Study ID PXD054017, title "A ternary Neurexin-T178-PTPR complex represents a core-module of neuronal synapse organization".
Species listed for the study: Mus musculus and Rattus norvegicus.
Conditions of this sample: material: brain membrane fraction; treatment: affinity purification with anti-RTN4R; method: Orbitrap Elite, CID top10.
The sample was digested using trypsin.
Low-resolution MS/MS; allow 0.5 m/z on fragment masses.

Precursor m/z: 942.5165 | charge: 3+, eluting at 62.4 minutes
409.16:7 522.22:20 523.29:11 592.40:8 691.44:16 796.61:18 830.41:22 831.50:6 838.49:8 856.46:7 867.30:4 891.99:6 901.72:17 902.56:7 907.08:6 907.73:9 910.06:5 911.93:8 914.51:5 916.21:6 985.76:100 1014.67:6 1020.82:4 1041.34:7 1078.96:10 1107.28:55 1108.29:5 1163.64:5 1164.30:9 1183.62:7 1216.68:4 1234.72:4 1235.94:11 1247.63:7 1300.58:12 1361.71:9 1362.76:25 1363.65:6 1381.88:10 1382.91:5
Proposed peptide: LLEGSLGE[Carbamidomethyl]PAPLPLPTPQQPPAGVPHR
Est. probability: 0.40
Matched peaks:
409.16	y3
592.40	y11++
691.44	y13++
796.61	y15++
830.41	y8
831.50	y8 isotope
838.49	b8-H2O
856.46	b8
901.72	y17++
985.76	y19++
1078.96	y20++
1107.28	y21++
1163.64	y22++
1183.62	y11
1216.68	b12-H2O
1234.72	b12
1235.94	y24++
1300.58	y25++
1381.88	y13
1382.91	y13 isotope